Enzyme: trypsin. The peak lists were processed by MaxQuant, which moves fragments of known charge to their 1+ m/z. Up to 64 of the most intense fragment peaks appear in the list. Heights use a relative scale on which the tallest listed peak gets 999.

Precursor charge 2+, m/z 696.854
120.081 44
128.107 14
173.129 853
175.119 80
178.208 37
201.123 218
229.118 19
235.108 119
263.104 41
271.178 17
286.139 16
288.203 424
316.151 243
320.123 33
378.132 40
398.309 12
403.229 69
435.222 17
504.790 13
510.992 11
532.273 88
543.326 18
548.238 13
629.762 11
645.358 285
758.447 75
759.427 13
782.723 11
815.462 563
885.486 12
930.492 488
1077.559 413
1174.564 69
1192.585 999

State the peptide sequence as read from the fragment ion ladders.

The neutral mass of the precursor (m/z 696.854, 2+) is 1391.693 Da.

y series read C-terminus first; origin at water plus a proton (19.018):
y1 175.119: +156.101 = R
y2 288.203: +113.084 = L/I
y3 403.229: +115.026 = D
y4 532.273: +129.044 = E
y5 645.358: +113.085 = L/I
y6 758.447: +113.089 = L/I
y7 815.462: +57.015 = G
y8 930.492: +115.030 = D
y9 1077.559: +147.067 = F
y10 1192.585: +115.026 = D
Delta (MH+ - last y): 200.12 = possibly L/I + S, or T + V

Beginning at a proton (1.007), read the b ions from the N-terminus:
b2 201.123: +200.116 = possibly L/I + S, or T + V
b3 316.151: +115.028 = D

That gives {200.116}DFDGLLEDLR; these steps do not settle the rest. Read L as L or I.

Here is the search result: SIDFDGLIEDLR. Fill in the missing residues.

The gap of 200.116 is SI, calculated 200.116.
The whole peptide comes to 1391.693 Da, against 1391.693 measured.

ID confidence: 99%
Ions assigned: 175.119: y1, 288.203: y2, 403.229: y3, 532.273: y4, 645.358: y5, 758.447: y6, 815.462: y7, 930.492: y8, 1077.559: y9, 1192.585: y10, 201.123: b2, 316.151: b3, 271.178: y2-NH3, 173.129: a2, 229.118: internal-ID, 235.108: internal-DF-CO, 263.104: internal-DF, 286.139: internal-DGL, 320.123: internal-FDG, 378.132: internal-DFD, 120.081: imm(F)